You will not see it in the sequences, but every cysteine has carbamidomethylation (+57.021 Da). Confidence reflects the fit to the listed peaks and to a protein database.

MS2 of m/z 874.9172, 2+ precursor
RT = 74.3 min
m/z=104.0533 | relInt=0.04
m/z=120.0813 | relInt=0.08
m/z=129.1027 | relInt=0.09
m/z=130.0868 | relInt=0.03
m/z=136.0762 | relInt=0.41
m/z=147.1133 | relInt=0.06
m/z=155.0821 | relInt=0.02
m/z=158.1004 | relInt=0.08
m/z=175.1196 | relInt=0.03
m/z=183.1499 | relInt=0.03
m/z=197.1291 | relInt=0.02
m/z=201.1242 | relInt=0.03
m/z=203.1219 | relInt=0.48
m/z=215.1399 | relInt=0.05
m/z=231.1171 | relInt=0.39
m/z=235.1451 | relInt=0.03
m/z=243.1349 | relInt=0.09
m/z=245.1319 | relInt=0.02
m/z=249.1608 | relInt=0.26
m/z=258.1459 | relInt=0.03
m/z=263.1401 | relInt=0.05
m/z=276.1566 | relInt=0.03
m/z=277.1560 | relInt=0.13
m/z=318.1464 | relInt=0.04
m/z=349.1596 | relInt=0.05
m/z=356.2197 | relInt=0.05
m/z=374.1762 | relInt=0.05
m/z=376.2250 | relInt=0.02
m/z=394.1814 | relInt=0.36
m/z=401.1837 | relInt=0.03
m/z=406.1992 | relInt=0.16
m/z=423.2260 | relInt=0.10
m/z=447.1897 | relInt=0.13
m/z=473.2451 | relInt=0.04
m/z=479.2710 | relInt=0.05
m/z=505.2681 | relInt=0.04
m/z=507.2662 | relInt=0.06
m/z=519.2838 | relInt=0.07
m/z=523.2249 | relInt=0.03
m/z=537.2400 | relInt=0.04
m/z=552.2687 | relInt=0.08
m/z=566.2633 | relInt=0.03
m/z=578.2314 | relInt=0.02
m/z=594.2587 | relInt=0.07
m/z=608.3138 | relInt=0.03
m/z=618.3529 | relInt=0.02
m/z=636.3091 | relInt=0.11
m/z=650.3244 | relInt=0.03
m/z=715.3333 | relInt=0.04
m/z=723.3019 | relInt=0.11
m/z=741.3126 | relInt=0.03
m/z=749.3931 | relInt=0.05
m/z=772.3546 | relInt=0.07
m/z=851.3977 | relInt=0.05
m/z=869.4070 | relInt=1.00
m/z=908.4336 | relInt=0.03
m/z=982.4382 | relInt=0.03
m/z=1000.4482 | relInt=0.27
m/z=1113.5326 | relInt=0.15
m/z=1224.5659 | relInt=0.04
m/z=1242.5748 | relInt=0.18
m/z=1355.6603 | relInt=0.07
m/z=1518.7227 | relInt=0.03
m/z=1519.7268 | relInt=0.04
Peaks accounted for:
104.0533 → imm(M)
120.0813 → imm(F)
129.1027 → y1-H2O
130.0868 → y1-NH3
136.0762 → imm(Y)
147.1133 → y1
155.0821 → internal-PG
203.1219 → a2
215.1399 → internal-IE-CO
231.1171 → b2
235.1451 → internal-VY-CO
243.1349 → internal-IE
245.1319 → internal-LM
249.1608 → internal-YI-CO
258.1459 → y2-H2O
263.1401 → internal-VY
276.1566 → y2
277.1560 → internal-YI
318.1464 → internal-PGY
356.2197 → internal-IEL
374.1762 → internal-ELM
376.2250 → internal-VYI
394.1814 → b3
406.1992 → y3-NH3
423.2260 → y3
447.1897 → internal-PGYE
479.2710 → a4
505.2681 → internal-VYIE
507.2662 → b4
519.2838 → internal-YIEL
552.2687 → y4
594.2587 → internal-PGYEF
608.3138 → a5
636.3091 → b5
715.3333 → y5
723.3019 → internal-PGYEFE
749.3931 → b6
772.3546 → y6
851.3977 → y7-H2O
869.4070 → y7
982.4382 → y8-H2O
1000.4482 → y8
1113.5326 → y9
1224.5659 → y10-H2O
1242.5748 → y10
1355.6603 → y11
1518.7227 → y12
1519.7268 → y12 M+1
Rank 1: MVYIELMPGYEFEK, 99%
PTMs: none | Calculated mass: 1747.8201 Da | Error: -0.2 ppm | Matched intensity: 91% | Neutral mass: 1747.820 Da

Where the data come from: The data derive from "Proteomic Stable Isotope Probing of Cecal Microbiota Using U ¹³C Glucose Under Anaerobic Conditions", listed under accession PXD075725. Experimental condition: organism: mouse cecal microbiota; treatment: 100% U-13C glucose labelling; medium: deoxygenated M9 medium with 0.3 g/L sodium thioglycolate; setting: anaerobic incubation. Proteins were subjected to digestion with trypsin. Acquisition: HCD on Orbitrap Fusion Lumos.